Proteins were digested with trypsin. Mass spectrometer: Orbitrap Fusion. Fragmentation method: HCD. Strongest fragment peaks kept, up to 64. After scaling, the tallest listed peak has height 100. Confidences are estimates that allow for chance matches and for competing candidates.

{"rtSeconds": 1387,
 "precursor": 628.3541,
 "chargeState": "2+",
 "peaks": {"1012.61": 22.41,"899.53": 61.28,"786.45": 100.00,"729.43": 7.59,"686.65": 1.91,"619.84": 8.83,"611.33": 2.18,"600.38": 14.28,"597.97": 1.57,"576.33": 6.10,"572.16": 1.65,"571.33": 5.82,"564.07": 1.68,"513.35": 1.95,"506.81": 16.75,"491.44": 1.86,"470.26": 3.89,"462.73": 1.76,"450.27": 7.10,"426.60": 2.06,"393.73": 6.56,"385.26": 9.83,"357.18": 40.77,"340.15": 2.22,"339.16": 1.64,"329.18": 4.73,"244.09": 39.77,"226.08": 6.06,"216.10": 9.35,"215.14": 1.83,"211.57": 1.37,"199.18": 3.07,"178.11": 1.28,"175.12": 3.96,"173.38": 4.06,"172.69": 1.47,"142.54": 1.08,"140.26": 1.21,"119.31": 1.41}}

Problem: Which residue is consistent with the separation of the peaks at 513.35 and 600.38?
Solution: Delta = 87.03; match: serine (S) (residue mass 87.03).

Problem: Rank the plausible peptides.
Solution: {"NELIGESKPLR": 0.99}

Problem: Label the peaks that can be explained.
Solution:
ion	m/z
y1	175.12
a2	216.10
b2-H2O	226.08
b2	244.09
a3	329.18
b3-H2O	339.16
b3-NH3	340.15
b3	357.18
y3	385.26
y7(2+)	393.73
y8(2+)	450.27
b4	470.26
y9(2+)	506.81
y4	513.35
y10(2+)	571.33
y5	600.38
precursor-NH3(2+)	619.84
y6	729.43
y7	786.45
y8	899.53
y9	1012.61

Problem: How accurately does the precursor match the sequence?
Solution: The expected m/z is 628.3539, making the error +0.4 ppm.

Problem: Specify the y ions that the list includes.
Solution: y1, y3, y4, y5, y6, y7, y8, y9 and y10.